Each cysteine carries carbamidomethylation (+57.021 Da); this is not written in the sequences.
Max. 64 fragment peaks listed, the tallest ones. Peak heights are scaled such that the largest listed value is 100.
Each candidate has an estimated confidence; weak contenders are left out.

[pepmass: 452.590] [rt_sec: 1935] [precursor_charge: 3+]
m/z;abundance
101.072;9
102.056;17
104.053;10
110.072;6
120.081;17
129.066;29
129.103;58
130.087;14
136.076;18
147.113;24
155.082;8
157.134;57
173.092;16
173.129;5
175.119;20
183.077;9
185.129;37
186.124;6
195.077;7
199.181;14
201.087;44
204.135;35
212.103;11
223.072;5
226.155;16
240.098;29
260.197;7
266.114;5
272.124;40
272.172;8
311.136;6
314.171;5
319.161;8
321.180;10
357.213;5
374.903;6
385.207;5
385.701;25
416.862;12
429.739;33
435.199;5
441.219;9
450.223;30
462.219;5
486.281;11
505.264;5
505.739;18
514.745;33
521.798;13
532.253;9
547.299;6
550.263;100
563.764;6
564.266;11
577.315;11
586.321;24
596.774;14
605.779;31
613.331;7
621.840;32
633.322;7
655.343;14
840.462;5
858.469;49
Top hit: LAEALPKQSVDGK
Assignment confidence: 99%
Chemical formula: C59H102N16O20
Calculated mass: 1354.7456 Da
Share of listed intensity explained: 46%
From protein: Transcription factor BTF3 (BTF3, P20290)
Stretches of unproven order: P6-K7, S9-V10
Annotated peaks: immonium Q 101.072, immonium E 102.056, y1-H2O 129.103, y1-NH3 130.087, y1 147.113, a2 157.134, b2 185.129, y2-H2O 186.124, y2 204.135, int AEA 272.124, b3 314.171, y3 319.161, a4 357.213, b4 385.207, y8²⁺ 429.739, y9²⁺ 486.281, y5 505.264, y10²⁺ 521.798, y11-H2O²⁺ 577.315, y11²⁺ 586.321, y12-NH3²⁺ 613.331, y12²⁺ 621.840, y6 633.322, int PKQSVD 655.343, y8-H2O 840.462, y8 858.469

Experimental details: The sample was sourced from Homo sapiens. Sample details: strain: K562; material: cytoplasmic fraction; extract: total protein; method: nanoLC-MS/MS Q Exactive Plus, data-dependent. For digestion, trypsin was used. MS2 fragmentation method: HCD.